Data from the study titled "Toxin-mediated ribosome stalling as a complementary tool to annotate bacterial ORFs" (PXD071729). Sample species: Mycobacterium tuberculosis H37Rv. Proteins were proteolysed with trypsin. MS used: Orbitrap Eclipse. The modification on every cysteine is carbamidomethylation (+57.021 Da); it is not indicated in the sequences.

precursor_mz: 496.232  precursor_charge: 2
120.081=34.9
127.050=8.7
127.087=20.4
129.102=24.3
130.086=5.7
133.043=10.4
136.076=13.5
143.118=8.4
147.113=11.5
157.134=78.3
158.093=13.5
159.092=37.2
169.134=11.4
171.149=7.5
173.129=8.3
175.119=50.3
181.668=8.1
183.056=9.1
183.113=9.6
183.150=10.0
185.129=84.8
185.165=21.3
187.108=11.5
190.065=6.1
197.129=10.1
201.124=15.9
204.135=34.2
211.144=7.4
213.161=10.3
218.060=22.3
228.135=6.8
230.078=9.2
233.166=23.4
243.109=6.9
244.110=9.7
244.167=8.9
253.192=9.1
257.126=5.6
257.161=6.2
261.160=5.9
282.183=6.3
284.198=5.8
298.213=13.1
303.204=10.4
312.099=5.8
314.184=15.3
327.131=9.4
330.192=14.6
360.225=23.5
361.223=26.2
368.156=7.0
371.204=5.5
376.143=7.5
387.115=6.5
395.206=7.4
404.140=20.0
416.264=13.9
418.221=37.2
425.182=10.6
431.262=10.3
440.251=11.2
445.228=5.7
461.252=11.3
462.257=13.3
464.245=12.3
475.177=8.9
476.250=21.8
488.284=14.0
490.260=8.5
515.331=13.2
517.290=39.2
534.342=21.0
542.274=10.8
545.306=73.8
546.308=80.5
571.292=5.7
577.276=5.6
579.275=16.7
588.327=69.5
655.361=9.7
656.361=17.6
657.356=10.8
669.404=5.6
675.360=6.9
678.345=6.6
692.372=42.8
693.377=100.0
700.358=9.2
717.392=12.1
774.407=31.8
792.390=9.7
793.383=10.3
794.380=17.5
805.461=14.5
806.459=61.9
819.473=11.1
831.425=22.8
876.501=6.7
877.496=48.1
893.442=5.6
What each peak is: a1 133.043, y1-NH3 158.093, Imm-W 159.092, y1 175.119, a2 190.065, b2 218.060, internal AVG 228.135, a3 376.143, b3 404.140, y3 418.221, b4 475.177, y4 517.290, y5 588.327, y6 774.407, y7 831.425
Rank 1: CGWAVGWR
Certainty: very high, 99%
Other contenders: none in contention
Modified residues: only the fixed ones
Formula: C45H62N14O10S
Calculated mass: 990.4494 Da
Matched intensity: 21%
Bond coverage: 6 of 7
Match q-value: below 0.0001
Protein: Aminomethyltransferase (gcvT, P9WN51)
Order not shown by the fragments: G6-W7
Likely also present: IALFGGAGVGK/2 at m/z 495.29, with y1 147.113, b2 185.129, y2 204.135, b3 298.213, y3 303.204, y4 360.225, y5 431.262, y6 488.284, y7 545.306, y8 692.372, y9 805.461, y10 876.501